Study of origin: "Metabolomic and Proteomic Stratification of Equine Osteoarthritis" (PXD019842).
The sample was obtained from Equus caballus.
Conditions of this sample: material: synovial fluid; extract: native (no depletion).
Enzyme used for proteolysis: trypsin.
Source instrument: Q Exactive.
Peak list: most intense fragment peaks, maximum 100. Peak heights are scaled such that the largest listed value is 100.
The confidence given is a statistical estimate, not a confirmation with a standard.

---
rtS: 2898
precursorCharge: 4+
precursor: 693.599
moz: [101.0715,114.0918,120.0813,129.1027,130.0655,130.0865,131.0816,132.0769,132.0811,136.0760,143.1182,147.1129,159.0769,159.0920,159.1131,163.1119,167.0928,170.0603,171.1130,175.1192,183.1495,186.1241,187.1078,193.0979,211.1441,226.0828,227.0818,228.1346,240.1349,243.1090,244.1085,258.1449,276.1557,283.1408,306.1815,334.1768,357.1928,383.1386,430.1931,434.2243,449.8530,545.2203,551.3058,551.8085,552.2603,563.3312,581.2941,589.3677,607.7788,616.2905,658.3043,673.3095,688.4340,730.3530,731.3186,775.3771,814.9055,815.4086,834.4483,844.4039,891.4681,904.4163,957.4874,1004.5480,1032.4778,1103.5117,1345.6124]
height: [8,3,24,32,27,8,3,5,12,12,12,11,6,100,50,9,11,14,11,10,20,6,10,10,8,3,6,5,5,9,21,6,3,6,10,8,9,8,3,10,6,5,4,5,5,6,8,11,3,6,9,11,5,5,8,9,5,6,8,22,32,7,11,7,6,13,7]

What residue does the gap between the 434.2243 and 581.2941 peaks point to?
The spacing of 147.0698 matches phenylalanine (F), whose residue mass is 147.0684.

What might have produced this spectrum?
SVDGKEDLIWGLLNQAQEH[+57.0215]FGTEK (prob. 90%)

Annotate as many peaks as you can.
147.1129 [y1 +K], 276.1557 [y2 +E], 434.2243 [y4 +GT], 581.2941 [y5 +F], 775.3771 [y6 +H[+57.0215]], 904.4163 [y7 +E], 1032.4778 [y8 +Q], 1103.5117 [y9 +A], 552.2603 [y9++], 1345.6124 [y11 +NQ], 673.3095 [y11++], 814.9055 [y14++ +GLL], 187.1078 [b2 +SV], 616.2905 [b6], 731.3186 [b7 +D], 844.4039 [b8 +L], 957.4874 [b9 +I], 129.1027 [y1-H2O], 130.0865 [y1-NH3], 258.1449 [y2-H2O], 607.7788 [y10-NH3++], 159.1131 [a2], 131.0816 [internal-GT-CO], 143.1182 [internal-GL-CO], 159.0769 [internal-GT], 171.1130 [internal-GL], 186.1241 [internal-GK], 228.1346 [internal-LN], 243.1090 [internal-NQ], 244.1085 [internal-WG], 357.1928 [internal-IWG], 430.1931 [internal-DGKE], 101.0715 [Q immonium], 120.0813 [F immonium], 159.0920 [W immonium], 815.4086 [y14++ 13C]

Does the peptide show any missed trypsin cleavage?
1 (after K5).